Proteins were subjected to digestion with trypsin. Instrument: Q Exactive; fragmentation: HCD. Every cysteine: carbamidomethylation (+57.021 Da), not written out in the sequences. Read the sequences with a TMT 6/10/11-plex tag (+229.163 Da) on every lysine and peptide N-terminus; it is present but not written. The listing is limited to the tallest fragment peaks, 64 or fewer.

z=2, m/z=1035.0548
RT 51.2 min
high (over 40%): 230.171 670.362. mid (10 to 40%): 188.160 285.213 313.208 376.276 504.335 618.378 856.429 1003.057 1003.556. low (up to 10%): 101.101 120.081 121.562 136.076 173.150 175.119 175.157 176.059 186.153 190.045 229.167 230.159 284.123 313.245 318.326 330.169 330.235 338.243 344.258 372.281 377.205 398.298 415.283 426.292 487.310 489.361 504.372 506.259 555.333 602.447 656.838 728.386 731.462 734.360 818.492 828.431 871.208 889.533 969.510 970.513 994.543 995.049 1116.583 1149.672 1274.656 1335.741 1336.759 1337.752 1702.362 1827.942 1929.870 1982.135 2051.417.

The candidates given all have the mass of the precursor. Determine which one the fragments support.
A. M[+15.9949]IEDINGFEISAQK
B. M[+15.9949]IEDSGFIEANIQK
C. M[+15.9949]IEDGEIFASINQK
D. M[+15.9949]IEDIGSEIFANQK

The answer is M[+15.9949]IEDGEIFASINQK, option C. Ion types: b and y; matched: 5 for A, 6 for B, 9 for C and 6 for D.

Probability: 0.99
Fragment ions:
ion	m/z
tag ion	230.171
b4-CH4SO	670.362
y1	376.276
parent-CH4SO^2 13C	1003.556
parent-CH4SO^2	1003.057
y3	618.378
b6-CH4SO	856.429
y2	504.335
b3-CH4SO	555.333
b1	377.205
b2-CH4SO	426.292
immonium F	120.081
y6	889.533
y5	818.492
b7-CH4SO 13C	970.513
b7-CH4SO	969.510
y4	731.462
b8-CH4SO	1116.583
y10	1335.741
b4	734.360
y2-NH3	487.310